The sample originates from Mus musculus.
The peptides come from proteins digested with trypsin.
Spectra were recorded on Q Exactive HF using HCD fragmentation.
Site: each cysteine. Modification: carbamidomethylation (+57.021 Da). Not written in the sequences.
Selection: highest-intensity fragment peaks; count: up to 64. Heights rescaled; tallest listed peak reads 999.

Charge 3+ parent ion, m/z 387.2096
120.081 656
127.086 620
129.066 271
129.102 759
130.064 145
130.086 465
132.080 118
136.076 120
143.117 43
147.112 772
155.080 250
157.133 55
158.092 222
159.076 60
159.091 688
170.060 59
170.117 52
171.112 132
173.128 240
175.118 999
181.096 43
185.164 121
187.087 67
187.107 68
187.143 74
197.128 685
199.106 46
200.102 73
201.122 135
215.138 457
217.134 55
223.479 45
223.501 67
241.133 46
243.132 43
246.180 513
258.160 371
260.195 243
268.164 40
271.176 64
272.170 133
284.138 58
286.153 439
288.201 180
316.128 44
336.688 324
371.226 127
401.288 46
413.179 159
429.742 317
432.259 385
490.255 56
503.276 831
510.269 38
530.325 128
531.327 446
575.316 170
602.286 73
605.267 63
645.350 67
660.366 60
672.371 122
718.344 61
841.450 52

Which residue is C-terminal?
Arginine (R)

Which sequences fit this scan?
{"GPFGRDELLR": "99%"}

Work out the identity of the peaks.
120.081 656 F immonium
127.086 620 a2
129.066 271 ?
129.102 759 ?
130.064 145 ?
130.086 465 ?
132.080 118 ?
136.076 120 ?
143.117 43 ?
147.112 772 ?
155.080 250 b2
157.133 55 ?
158.092 222 y1-NH3
159.076 60 ?
159.091 688 ?
170.060 59 ?
170.117 52 ?
171.112 132 ?
173.128 240 ?
175.118 999 y1
181.096 43 ?
185.164 121 ?
187.087 67 ?
187.107 68 ?
187.143 74 ?
197.128 685 ?
199.106 46 ?
200.102 73 ?
201.122 135 ?
215.138 457 ?
217.134 55 ?
223.479 45 ?
223.501 67 ?
241.133 46 ?
243.132 43 ?
246.180 513 ?
258.160 371 ?
260.195 243 ?
268.164 40 ?
271.176 64 y2-NH3
272.170 133 ?
284.138 58 b3-H2O
286.153 439 ?
288.201 180 y2
316.128 44 ?
336.688 324 ?
371.226 127 ?
401.288 46 y3
413.179 159 ?
429.742 317 y7++
432.259 385 ?
490.255 56 ?
503.276 831 y8++
510.269 38 ?
530.325 128 y4
531.327 446 ?
575.316 170 ?
602.286 73 ?
605.267 63 ?
645.350 67 y5
660.366 60 ?
672.371 122 ?
718.344 61 ?
841.450 52 y7-NH3